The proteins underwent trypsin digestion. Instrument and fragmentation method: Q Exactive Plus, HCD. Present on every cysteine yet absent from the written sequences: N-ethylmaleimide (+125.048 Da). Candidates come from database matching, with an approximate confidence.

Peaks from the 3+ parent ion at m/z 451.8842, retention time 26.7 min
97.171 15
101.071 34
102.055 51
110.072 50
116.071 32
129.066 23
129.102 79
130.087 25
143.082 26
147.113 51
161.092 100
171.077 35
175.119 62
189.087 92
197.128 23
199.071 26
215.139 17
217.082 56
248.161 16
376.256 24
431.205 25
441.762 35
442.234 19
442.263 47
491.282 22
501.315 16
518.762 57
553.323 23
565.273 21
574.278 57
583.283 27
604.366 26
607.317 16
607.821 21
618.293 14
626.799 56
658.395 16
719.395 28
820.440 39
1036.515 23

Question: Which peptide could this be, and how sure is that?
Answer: {"TSESETDLDKTK": 0.99}

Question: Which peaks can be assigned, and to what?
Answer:
- 161.092: a2
- 189.087: b2
- 129.102: y1-H2O
- 518.762: y9 2+
- 574.278: y10-H2O 2+
- 626.799: y11 2+
- 217.082: int SE
- 147.113: y1
- 102.055: imm. E
- 820.440: y7
- 171.077: b2-H2O
- 116.071: y2-NH3 2+
- 719.395: y6
- 583.283: y10 2+
- 604.366: y5
- 199.071: int SE-H2O
- 130.087: y1-NH3
- 376.256: y3
- 1036.515: y9
- 491.282: y4
- 248.161: y2